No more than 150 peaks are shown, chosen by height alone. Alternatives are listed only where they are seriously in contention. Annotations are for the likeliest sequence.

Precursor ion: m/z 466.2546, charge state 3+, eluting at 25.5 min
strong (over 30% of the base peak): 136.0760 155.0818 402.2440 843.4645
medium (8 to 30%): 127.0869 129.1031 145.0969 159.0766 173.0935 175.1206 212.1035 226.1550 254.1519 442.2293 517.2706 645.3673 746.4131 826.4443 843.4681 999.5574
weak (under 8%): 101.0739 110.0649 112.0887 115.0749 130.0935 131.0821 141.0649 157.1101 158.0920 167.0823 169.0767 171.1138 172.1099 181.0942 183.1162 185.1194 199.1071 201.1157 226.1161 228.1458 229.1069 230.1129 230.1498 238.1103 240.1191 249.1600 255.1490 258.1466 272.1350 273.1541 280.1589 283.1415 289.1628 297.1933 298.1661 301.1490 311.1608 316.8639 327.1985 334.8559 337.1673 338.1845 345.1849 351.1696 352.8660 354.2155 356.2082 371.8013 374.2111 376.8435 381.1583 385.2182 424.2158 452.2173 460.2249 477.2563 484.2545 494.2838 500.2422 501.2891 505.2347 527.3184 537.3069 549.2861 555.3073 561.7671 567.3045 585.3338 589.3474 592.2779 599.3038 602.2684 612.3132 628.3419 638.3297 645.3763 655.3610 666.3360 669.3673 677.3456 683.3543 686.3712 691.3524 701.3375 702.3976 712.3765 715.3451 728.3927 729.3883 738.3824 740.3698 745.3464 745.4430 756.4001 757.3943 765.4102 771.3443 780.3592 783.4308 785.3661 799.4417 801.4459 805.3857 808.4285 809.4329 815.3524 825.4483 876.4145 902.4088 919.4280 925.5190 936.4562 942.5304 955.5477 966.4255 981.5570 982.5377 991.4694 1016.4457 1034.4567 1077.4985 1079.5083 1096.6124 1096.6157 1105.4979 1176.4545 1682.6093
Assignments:
131.08,internal TG-28
141.06,internal TG-18
145.10,a2
155.08,b2-18
157.11,y1-18
158.09,y1-17
159.08,internal TG
171.11,internal IG
173.09,b2
175.12,y1
199.11,internal PT
212.10,b3-18
226.12,internal GAP
230.11,b3
230.15,internal TK
254.15,internal PGV
272.14,y3-17
273.15,a4
283.14,b4-18
289.16,y3
301.15,b4
385.22,y4-17
402.24,y4
442.23,internal PTKD
500.24,y5-17
517.27,y5
628.34,y6-17
645.37,y6
728.39,y7-18
746.41,y7
825.45,y8-18
826.44,y8-17
843.47,y8
925.52,y9-17
942.53,y9
981.56,y10-18
982.54,y10-17
999.56,y10
1096.61,y11
Likeliest peptide: ATGAPGVPTKDIGGR
Confidence: very strong
Alternatives: none found
Mods: none | Mass error: -3.6 ppm | Organism: Corynebacterium glutamicum

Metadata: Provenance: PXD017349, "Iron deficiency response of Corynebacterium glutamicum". Organism: Corynebacterium glutamicum ATCC 13032. The study examines how the soil bacterium Corynebacterium glutamicum adjusts its proteome to iron limitation during growth in glucose minimal medium. Wild-type cells were grown with regular (36 µM) or low (1 µM) iron in biological triplicates, with technical replicates, and harvested in late exponential phase. They were analysed by shotgun nanoLC-MS/MS and SWATH-MS quantification. Enzymatic digestion was performed using trypsin. Data were collected on TripleTOF 6600.